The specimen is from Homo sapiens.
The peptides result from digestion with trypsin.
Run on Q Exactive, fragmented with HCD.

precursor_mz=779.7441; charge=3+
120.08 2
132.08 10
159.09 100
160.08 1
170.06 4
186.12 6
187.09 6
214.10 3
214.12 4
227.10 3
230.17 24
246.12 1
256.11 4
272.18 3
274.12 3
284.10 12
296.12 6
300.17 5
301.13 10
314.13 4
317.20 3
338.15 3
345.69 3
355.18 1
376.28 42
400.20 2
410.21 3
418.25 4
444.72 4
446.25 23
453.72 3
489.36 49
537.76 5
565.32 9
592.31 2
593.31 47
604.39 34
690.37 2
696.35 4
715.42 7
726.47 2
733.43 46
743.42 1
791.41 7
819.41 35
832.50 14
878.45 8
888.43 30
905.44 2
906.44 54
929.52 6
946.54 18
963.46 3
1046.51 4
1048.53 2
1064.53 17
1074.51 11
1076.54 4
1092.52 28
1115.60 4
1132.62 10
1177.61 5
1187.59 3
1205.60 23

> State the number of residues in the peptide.
Its length is 15 residues.

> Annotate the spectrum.
immonium F	120.08
immonium W	159.09
internal-NV-CO	186.12
internal-NV	214.12
internal-PE	227.10
cleaved tag	230.17
internal-SW-CO	246.12
internal-SW-H2O	256.11
internal-WL-CO	272.18
internal-SW	274.12
internal-PES-H2O	296.12
internal-WL	300.17
internal-WN	301.13
internal-PES	314.13
b1	317.20
y1	376.28
internal-WNV	400.20
a2	418.25
b2	446.25
y2	489.36
a3	565.32
b3	593.31
y3	604.39
b4	690.37
y4-H2O	715.42
y4	733.43
a5	791.41
b5	819.41
y5	832.50
a6	878.45
b6-H2O	888.43
b6	906.44
y6-NH3	929.52
y6	946.54
a7	1064.53
b7-H2O	1074.51
b7	1092.52
y7-NH3	1115.60
y7	1132.62
a8	1177.61
b8-H2O	1187.59
b8	1205.60

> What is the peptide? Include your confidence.
(+229.16)-SEFPESWLWNVEDLK(+229.16)
Estimated probability: 0.99
Other contenders: none close

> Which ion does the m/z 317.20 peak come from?
The annotation at m/z 317.20 is b1, which stands for the first residue (S), charge 1+.

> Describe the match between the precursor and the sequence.
The calculated m/z equals 779.7438; accordingly, the error equals +0.4 ppm.